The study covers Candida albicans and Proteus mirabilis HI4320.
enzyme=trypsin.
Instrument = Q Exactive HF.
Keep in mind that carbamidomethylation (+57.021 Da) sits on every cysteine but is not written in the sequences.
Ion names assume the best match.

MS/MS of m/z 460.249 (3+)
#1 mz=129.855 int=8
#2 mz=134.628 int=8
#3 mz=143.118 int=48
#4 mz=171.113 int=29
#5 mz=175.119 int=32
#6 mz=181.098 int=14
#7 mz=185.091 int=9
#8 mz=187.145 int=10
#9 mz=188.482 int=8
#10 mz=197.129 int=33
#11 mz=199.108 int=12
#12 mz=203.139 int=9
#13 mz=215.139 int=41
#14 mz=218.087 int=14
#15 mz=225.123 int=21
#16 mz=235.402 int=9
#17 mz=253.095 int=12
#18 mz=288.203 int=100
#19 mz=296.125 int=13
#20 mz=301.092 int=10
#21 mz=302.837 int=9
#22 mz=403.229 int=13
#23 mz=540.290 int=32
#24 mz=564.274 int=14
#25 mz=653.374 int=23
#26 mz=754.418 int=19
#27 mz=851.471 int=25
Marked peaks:
288.203  y2
143.118  int(LG-CO)
215.139  a2
175.119  y1
540.290  y4
171.113  int(LG)
851.471  y7
653.374  y5
225.123  b2-H2O
754.418  y6
181.098  int(PT-H2O)
564.274  int(PTIHD)
403.229  y3
253.095  int(HD)
199.108  int(PT)
Candidates:
1. ELGLDPTIHDIR [99%]
Mods: none
Elemental formula: C60H99N17O20
Explained intensity: 76%
Bonds covered: 7 of 11
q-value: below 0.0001
Observed mass: 1377.725 Da